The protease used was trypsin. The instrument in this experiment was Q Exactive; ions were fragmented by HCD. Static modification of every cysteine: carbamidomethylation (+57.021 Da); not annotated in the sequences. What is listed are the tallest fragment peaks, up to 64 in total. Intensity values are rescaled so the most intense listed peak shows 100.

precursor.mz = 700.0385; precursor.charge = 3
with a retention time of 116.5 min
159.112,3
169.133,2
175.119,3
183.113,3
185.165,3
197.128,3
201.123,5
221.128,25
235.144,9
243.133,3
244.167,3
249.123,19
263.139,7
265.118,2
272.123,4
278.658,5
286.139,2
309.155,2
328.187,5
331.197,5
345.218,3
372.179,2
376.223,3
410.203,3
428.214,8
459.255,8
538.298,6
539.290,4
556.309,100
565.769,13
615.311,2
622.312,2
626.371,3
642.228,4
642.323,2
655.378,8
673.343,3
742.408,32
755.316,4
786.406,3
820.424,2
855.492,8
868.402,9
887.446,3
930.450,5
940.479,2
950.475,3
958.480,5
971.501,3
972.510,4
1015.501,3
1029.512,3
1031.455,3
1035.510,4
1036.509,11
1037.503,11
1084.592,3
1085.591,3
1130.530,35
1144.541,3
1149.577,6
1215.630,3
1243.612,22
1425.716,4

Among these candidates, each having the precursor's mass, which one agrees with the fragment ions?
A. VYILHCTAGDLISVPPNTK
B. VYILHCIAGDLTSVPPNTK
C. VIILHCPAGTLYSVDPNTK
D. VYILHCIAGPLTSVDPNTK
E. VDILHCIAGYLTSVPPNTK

Candidate A. Counting the matched b and y ions gives 17 for A, 11 for B, 3 for C, 7 for D and 7 for E.

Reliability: 99%
Peak annotations: 169.13 int. VP-CO | 183.11 int. IS-H2O | 197.13 int. VP | 201.12 int. IS | 221.13 y4-H2O++ | 235.14 a2+ | 263.14 b2+ | 278.66 y5++ | 286.14 int. GDL | 309.16 int. PPN | 376.22 b3+ | 410.20 int. PPNT | 459.26 y4+ | 538.30 y5-H2O+ | 556.31 y5+ | 565.77 b10++ | 622.31 b11++ | 626.37 b5+ | 655.38 y6+ | 742.41 y7+ | 820.42 b15++ | 855.49 y8+ | 887.45 b7+ | 940.48 b8-H2O+ | 958.48 b8+ | 1015.50 b9+ | 1130.53 b10+ | 1243.61 b11+ | 1425.72 b13-H2O+